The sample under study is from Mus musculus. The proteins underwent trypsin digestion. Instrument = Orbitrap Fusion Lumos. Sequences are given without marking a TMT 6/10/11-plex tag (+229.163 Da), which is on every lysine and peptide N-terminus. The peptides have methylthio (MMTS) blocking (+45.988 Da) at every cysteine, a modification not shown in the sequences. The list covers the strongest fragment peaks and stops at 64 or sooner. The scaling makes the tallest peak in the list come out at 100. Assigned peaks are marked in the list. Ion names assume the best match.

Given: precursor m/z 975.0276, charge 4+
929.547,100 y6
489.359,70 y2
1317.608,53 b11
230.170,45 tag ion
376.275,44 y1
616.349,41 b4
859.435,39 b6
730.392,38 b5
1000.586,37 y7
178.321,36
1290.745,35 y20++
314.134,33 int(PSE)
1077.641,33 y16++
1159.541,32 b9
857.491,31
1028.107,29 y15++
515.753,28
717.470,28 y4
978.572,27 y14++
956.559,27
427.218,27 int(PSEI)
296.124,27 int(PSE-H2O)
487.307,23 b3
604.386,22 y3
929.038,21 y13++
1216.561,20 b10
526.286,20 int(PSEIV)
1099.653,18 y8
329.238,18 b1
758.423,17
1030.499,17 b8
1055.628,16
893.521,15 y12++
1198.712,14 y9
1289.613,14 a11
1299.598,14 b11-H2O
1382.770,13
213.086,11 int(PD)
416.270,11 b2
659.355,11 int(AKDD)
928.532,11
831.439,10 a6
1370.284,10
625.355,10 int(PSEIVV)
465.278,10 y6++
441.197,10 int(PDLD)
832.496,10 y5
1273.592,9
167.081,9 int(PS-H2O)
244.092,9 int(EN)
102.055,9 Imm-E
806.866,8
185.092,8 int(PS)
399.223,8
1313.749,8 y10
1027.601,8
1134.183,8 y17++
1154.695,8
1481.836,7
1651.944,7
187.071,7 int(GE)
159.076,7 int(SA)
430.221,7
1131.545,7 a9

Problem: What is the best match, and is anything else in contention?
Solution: VSAENENGEGTPSEIVVVAKDDVVAPDLDLK 99%

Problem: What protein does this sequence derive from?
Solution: Titin (Ttn, A2ASS6), residues 21744 to 21774.

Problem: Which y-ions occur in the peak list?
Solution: y1, y2, y3, y4, y5, y6, y7, y8, y9, y10, y12, y13, y14, y15, y16, y17 and y20.

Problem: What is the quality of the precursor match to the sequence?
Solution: Expected m/z 975.0291; deviation -1.6 ppm.

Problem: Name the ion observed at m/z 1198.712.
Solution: Ion: y9. m/z: 1198.712. Corresponds to the last 9 residues (VVAPDLDLK), charge 1+.